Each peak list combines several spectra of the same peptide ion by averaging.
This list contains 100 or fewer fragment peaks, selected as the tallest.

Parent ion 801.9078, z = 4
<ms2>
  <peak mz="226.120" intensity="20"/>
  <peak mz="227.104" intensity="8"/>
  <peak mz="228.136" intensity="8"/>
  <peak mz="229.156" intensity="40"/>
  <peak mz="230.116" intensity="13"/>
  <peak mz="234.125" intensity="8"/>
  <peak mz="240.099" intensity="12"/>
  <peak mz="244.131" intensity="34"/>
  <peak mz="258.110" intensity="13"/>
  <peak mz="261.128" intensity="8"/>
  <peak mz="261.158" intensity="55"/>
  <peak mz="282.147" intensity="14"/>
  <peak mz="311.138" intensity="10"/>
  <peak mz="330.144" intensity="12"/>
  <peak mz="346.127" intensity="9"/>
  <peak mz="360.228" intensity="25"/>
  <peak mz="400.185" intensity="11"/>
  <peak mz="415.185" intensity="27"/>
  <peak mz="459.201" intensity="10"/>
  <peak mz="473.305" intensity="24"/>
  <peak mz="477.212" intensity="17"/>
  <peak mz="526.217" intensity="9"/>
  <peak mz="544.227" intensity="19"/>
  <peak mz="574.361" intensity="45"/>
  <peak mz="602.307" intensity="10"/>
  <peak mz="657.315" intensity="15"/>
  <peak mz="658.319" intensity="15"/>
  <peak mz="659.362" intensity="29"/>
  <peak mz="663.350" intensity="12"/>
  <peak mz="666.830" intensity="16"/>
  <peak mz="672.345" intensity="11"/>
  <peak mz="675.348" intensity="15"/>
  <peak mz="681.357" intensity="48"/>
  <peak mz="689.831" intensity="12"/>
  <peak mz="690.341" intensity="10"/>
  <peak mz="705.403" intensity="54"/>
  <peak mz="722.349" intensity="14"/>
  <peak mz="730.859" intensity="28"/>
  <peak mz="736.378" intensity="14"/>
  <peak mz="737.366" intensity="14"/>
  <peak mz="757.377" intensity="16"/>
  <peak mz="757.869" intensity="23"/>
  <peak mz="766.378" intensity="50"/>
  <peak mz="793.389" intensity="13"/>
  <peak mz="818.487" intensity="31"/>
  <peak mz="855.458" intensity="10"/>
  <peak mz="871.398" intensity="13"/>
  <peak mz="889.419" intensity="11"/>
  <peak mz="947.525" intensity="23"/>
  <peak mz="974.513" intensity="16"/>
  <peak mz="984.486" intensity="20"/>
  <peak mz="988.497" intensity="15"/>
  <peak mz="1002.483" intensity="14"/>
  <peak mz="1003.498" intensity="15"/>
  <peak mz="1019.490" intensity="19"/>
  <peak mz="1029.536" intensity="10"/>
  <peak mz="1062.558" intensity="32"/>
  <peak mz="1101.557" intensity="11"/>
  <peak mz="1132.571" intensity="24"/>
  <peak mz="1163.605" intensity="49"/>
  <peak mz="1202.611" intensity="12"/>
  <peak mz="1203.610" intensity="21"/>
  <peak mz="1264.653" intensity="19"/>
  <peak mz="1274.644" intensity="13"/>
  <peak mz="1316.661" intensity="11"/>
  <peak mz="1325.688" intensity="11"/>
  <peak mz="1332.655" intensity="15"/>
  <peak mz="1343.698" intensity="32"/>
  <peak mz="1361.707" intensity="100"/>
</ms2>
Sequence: NTNFEDAKVLAEQALAQPTTDELMTLVNK (0.99)
Molecular formula: C138H226N36O49S | Calculated monoisotopic mass: 3203.6020 Da | Explained intensity: 71% | Cleavages seen: 18 of 28 | Source protein: Phosphoenolpyruvate-protein phosphotransferase (ptsI, P08839) | Protein's organism: Escherichia coli
What each peak is:
int(QP): 226.120
int(EQ-CO): 230.116
int(EQ-H2O): 240.099
y2-NH3: 244.131
int(EQ): 258.110
y2: 261.158
b3: 330.144
int(TDE): 346.127
y3: 360.228
int(AEQA): 400.185
int(PTTD): 415.185
b4-H2O: 459.201
b4: 477.212
int(PTTDE): 544.227
y5: 574.361
b11 2+: 602.307
int(PTTDEL): 657.315
b12-NH3 2+: 658.319
b12 2+: 666.830
y12-H2O 2+: 672.345
y12 2+: 681.357
y6: 705.403
b13-NH3 2+: 722.349
b13 2+: 730.859
y13-H2O 2+: 736.378
b14-H2O 2+: 757.377
b14-NH3 2+: 757.869
b14 2+: 766.378
y7: 818.487
y8: 947.525
b9: 1019.490
y9: 1062.558
b10: 1132.571
y10: 1163.605
b11: 1203.610
y11: 1264.653
b12: 1332.655
y12-H2O: 1343.698
y12: 1361.707

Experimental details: Sample species: Escherichia coli. Precursors were fragmented using HCD.